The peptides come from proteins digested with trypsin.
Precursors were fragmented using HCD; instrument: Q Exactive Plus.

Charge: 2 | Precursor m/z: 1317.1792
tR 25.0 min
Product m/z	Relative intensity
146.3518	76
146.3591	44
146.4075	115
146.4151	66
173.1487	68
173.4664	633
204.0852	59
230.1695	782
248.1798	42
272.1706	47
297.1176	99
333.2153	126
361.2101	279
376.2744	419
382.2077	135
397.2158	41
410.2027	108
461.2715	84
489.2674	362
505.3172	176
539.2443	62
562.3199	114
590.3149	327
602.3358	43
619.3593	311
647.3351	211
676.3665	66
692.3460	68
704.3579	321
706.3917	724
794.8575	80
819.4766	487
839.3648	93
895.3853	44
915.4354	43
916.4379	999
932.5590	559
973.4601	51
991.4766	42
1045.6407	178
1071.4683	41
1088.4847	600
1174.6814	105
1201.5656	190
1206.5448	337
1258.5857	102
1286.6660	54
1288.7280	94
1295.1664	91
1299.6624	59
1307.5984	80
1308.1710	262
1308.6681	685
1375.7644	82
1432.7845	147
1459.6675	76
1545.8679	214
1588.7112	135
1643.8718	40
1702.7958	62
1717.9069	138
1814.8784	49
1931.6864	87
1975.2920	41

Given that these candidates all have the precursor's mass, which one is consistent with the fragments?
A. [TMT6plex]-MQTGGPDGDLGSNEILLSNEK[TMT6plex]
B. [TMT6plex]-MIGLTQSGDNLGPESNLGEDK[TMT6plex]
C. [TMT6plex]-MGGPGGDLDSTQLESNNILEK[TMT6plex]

Choice A ([TMT6plex]-MQTGGPDGDLGSNEILLSNEK[TMT6plex]).

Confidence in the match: 0.99
Ions assigned:
230.1695: tag ion
333.2153: a1
361.2101: b1
376.2744: y1
461.2715: a2
489.2674: b2
505.3172: y2
562.3199: a3
590.3149: b3
602.3358: y3-NH3
619.3593: y3
647.3351: b4
676.3665: a5
704.3579: b5
706.3917: y4
819.4766: y5
916.4379: b7
932.5590: y6
973.4601: b8
1045.6407: y7
1071.4683: b9-NH3
1088.4847: b9
1174.6814: y8
1201.5656: b10
1258.5857: b11
1288.7280: y9
1308.1710: parent-H2O++
1308.6681: parent-NH3++
1375.7644: y10
1432.7845: y11
1459.6675: b13
1545.8679: y12
1588.7112: b14
1643.8718: y13-NH3
1717.9069: y14
1814.8784: b16